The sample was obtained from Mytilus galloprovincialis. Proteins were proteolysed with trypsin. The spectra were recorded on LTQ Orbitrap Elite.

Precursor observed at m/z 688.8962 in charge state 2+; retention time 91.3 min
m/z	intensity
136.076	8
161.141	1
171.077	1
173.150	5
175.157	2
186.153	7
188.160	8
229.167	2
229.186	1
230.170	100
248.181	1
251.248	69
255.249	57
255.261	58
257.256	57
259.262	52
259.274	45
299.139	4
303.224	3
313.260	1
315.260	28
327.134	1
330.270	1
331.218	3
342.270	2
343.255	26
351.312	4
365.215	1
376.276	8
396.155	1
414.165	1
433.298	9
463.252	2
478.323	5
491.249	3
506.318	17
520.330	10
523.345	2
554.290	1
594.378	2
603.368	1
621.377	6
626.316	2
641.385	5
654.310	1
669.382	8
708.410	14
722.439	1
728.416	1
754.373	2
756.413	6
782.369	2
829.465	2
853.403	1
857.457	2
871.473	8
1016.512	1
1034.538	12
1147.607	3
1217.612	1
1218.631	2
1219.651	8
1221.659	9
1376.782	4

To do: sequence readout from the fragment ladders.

Precursor m/z 688.8962, charge 2+, neutral mass 1375.778 Da.

Here is the y series, read from the C-terminus and starting from water plus a proton (19.018):
y1 376.276: +357.258 = K(+229.16)
y2 433.298: +57.022 = G
y3 520.330: +87.032 = S
y4 621.377: +101.047 = T
y5 708.410: +87.033 = S
y6 871.473: +163.063 = Y
y7 1034.538: +163.065 = Y
Delta mass, final y ion to intact peptide (MH+): 342.25 = L/I with the terminal +229.16

b series, read from the N-terminus, beginning at a proton (1.007):
b1 343.255: +342.248 = L/I with the terminal +229.16
b2 506.318: +163.063 = Y
b3 669.382: +163.064 = Y
b4 756.413: +87.031 = S
b5 857.457: +101.044 = T
The gap from the last b ion to the whole peptide (MH+, less water) is 501.32, which corresponds to an open gap

Peptide match [+229.1629]-IYYSTSGK[+229.1629]; calc. mass 1375.775 Da. The steps do not tell L from I, so the letters chosen there are not shown by the ladders.

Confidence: confident, 99%
Fragment matches: 230.170 whole tag, 315.260 a1, 343.255 b1, 506.318 b2, 708.410 y5, 1034.538 y7, 520.330 y3, 433.298 y2, 871.473 y6, 136.076 imm. Y, 669.382 b3, 376.276 y1, 621.377 y4, 756.413 b4, 478.323 a2, 641.385 a3, 1376.782 precursor, 857.457 b5, 829.465 a5, 728.416 a4, 414.165 internal-YYS, 603.368 y4-H2O, 396.155 internal-YYS-H2O